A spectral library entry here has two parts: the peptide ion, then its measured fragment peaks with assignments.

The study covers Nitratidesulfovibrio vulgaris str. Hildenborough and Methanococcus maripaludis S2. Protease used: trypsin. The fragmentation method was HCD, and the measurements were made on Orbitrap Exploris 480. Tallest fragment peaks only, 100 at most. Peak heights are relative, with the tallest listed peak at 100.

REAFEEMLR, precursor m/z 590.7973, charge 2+
101.071	4	?
102.056	6	Imm-E
104.053	14	Imm-M
110.072	12	?
112.087	7	Imm-R-NH3
115.087	4	?
120.081	42	Imm-F
127.087	6	?
129.103	32	?
136.076	32	?
143.118	6	?
147.114	8	?
155.082	9	?
157.110	6	y1-H2O
158.095	14	y1-NH3
159.091	6	?
173.129	9	?
175.120	52	y1
185.093	14	?
185.166	11	?
201.125	6	?
203.119	100	?
213.088	46	?
215.139	4	?
226.119	9	?
235.145	8	?
244.166	13	?
251.124	62	?
265.119	4	?
271.179	8	y2-NH3
279.099	5	?
279.116	5	?
287.099	4	?
293.114	10	?
324.669	7	?
333.189	9	?
341.184	8	?
359.205	7	?
376.152	25	?
387.731	6	?
419.247	11	y3
420.759	6	?
446.274	20	?
458.273	7	?
462.734	7	?
477.195	11	?
493.769	45	?
497.578	13	?
497.911	15	?
498.244	5	?
504.255	6	b4
505.195	25	?
518.256	5	?
541.268	5	?
548.287	8	y4
549.286	15	?
558.289	5	?
561.266	6	?
573.267	9	?
575.321	18	?
581.793	9	parent-H2O²⁺
582.281	75	parent-NH3²⁺
621.340	12	?
622.321	5	?
633.304	11	b5
639.821	13	?
640.324	14	?
646.355	28	?
664.305	5	?
680.335	5	?
681.304	8	?
697.335	18	?
698.816	6	?
708.371	23	?
734.342	4	?
745.315	5	b6-NH3
745.865	43	?
746.364	49	?
751.388	10	?
762.346	25	b6
774.452	21	?
845.468	5	?
865.390	5	a7
889.472	9	?
893.388	22	b7
894.433	11	?
895.441	16	y7
916.527	8	?
917.523	15	?
924.471	9	?
925.462	8	?
936.424	7	?
950.417	5	?
969.503	4	?
978.472	13	a8
986.531	80	?
1006.476	15	b8
1024.483	20	y8
1115.580	11	?
1121.534	9	?
Confidence in the match: firm, 99%

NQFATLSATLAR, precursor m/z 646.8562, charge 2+
100.395	4	?
104.053	4	?
110.072	4	?
115.051	5	?
116.727	2	?
116.737	2	?
120.081	16	Imm-F
129.066	3	?
129.103	6	?
132.077	39	?
136.077	3	?
147.114	2	?
158.093	2	y1-NH3
173.131	2	internal LS-CO
175.119	10	y1
184.073	4	?
198.089	2	?
201.124	4	internal LS
203.086	3	?
206.101	5	?
209.055	10	?
215.115	4	a2
219.114	3	internal FA
219.150	3	?
226.083	30	b2-NH3
229.121	6	?
243.110	68	b2
244.165	2	?
246.158	4	y2
247.145	3	?
251.123	37	?
276.137	2	internal QF
279.117	31	?
279.152	2	?
300.157	4	?
306.162	8	?
323.173	2	?
327.146	3	?
328.131	3	?
345.158	3	?
355.143	2	?
355.199	2	?
356.128	5	?
359.242	4	y3
373.152	10	b3-NH3
373.207	2	internal ATLS
376.190	2	?
378.187	8	?
390.179	30	b3
416.185	2	?
427.165	2	?
443.268	2	y4-NH3
444.191	4	b4-NH3
460.290	6	y4
461.216	5	b4
472.330	2	?
490.256	3	?
527.224	3	?
528.217	3	?
531.326	13	y5
544.256	3	b5-H2O
580.828	8	y11-H2O²⁺
585.813	2	?
594.819	2	?
598.820	4	?
618.359	50	y6
620.329	2	?
621.323	2	?
628.308	2	?
629.331	3	?
638.341	3	parent-NH3²⁺
699.360	2	?
716.378	25	?
731.445	40	y7
787.416	38	?
788.443	2	?
814.480	3	y8-H2O
832.288	3	?
832.492	68	y8
859.510	3	?
876.525	2	?
885.518	7	y9-H2O
898.461	3	?
899.452	2	?
903.530	84	y9
913.519	3	?
916.459	46	b9-H2O
988.542	2	?
1005.592	2	?
1006.575	3	?
1014.451	2	?
1015.528	38	?
1032.590	8	y10-H2O
1050.308	3	?
1050.598	100	y10
1050.888	2	?
1059.582	5	?
1162.606	6	?
1178.647	3	y11
1188.648	5	?
Confidence in the match: firm, 99%

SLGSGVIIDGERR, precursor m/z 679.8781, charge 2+
110.072	7	?
112.087	13	Imm-R-NH3
120.081	10	?
129.103	50	?
136.077	5	?
141.103	5	?
158.093	8	y1-NH3
169.135	10	?
171.150	34	?
173.129	47	a2
175.120	62	y1
199.144	22	?
201.124	23	b2
217.138	21	?
245.132	9	?
258.147	12	b3
259.147	14	?
276.172	13	?
301.155	7	internal GSGV
331.221	34	y2
343.176	6	internal GER
357.218	5	internal SGVI
360.200	42	?
366.181	5	?
384.186	12	b5-H2O
402.201	6	b5
412.221	8	?
414.240	7	?
429.749	6	y7²⁺
438.243	5	?
441.758	9	?
466.241	6	?
473.273	16	a6
483.256	22	b6-H2O
500.262	14	y4-NH3
501.269	21	b6
507.791	8	y9²⁺
517.286	100	y4
532.258	5	?
549.275	6	?
551.305	10	y10²⁺
557.765	5	?
567.317	6	?
579.817	29	y11²⁺
596.345	8	b7-H2O
614.360	13	b7
615.274	14	?
623.778	9	?
632.323	9	y5
636.362	7	y12²⁺
658.838	5	?
661.868	7	?
662.352	14	?
662.867	9	?
663.330	12	?
664.877	7	?
665.360	8	?
670.871	32	parent-H2O²⁺
671.371	45	parent-NH3²⁺
671.848	18	?
672.338	6	?
684.376	6	?
695.310	15	?
696.319	19	?
727.405	8	?
728.371	23	y6-NH3
745.410	7	y6
785.462	6	?
810.338	8	?
811.338	14	?
840.481	8	y7-H2O
841.459	29	y7-NH3
858.478	11	y7
859.495	5	?
882.509	43	?
927.476	6	?
950.434	6	?
983.559	13	?
997.546	9	y9-NH3
998.482	11	?
999.445	44	?
1002.539	7	?
1014.581	5	y9
1028.553	5	?
1062.565	7	?
1084.601	35	?
1089.582	6	?
1096.505	7	?
1097.484	22	?
1113.505	9	?
1140.639	6	?
1141.596	17	y11-NH3
1156.534	8	?
1158.631	8	y11
1160.605	24	?
1184.591	14	?
1185.618	11	?
1202.626	12	?
1203.613	11	?
1228.528	9	?
Confidence in the match: firm, 99%